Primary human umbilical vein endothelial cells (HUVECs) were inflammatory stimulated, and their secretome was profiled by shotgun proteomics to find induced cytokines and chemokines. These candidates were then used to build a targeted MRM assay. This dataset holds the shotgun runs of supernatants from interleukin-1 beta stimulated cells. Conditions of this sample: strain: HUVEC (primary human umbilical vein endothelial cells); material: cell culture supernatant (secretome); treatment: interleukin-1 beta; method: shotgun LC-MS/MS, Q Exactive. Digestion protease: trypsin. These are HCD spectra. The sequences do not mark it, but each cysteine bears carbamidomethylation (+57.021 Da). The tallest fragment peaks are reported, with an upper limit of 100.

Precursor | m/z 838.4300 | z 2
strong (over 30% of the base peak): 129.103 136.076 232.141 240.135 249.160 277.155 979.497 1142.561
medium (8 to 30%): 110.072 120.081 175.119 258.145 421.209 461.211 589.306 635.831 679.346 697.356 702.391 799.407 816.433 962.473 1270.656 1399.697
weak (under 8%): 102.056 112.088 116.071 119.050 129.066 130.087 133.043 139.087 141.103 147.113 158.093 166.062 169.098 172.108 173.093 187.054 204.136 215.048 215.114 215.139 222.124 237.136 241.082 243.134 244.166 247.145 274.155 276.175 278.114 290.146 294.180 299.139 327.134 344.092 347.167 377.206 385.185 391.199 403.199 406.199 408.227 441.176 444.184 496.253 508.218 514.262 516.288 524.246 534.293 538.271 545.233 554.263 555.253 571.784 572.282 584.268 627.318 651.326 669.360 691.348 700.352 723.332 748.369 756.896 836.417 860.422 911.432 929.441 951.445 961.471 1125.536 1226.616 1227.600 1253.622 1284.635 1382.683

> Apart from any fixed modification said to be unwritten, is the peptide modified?
Nope.

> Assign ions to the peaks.
* 102.06 = Imm-E
* 112.09 = Imm-R-NH3
* 136.08 = Imm-Y
* 158.09 = y1-NH3
* 175.12 = y1
* 215.11 = y2-NH3
* 215.14 = int. LE-CO
* 232.14 = y2
* 240.14 = int. EK-H2O
* 243.13 = int. LE
* 249.16 = a2
* 258.15 = int. EK
* 277.16 = b2
* 278.11 = int. YN
* 299.14 = int. YY-CO
* 327.13 = int. YY
* 347.17 = y3
* 391.20 = int. YNL
* 403.20 = int. EKY-H2O
* 406.20 = b3
* 421.21 = int. EKY
* 441.18 = int. YYN
* 444.18 = y4-NH3
* 461.21 = y4
* 516.29 = b4-H2O
* 534.29 = b4
* 554.26 = int. YYNL
* 571.78 = y9^2
* 572.28 = y5-NH3
* 584.27 = int. EKYY
* 589.31 = y5
* 627.32 = y10-NH3^2
* 635.83 = y10^2
* 669.36 = a5
* 679.35 = b5-H2O
* 691.35 = y11-H2O^2
* 697.36 = b5
* 700.35 = y11^2
* 702.39 = y6
* 756.90 = y12^2
* 799.41 = y7-NH3
* 816.43 = y7
* 860.42 = b6
* 962.47 = y8-NH3
* 979.50 = y8
* 1125.54 = y9-NH3
* 1142.56 = y9
* 1253.62 = y10-NH3
* 1270.66 = y10
* 1382.68 = y11-NH3
* 1399.70 = y11

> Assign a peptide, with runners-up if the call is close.
YLEKYYNLKNDGR - 99%

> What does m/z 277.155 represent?
m/z 277.155 is b2: the first 2 residues (YL), charge 1+.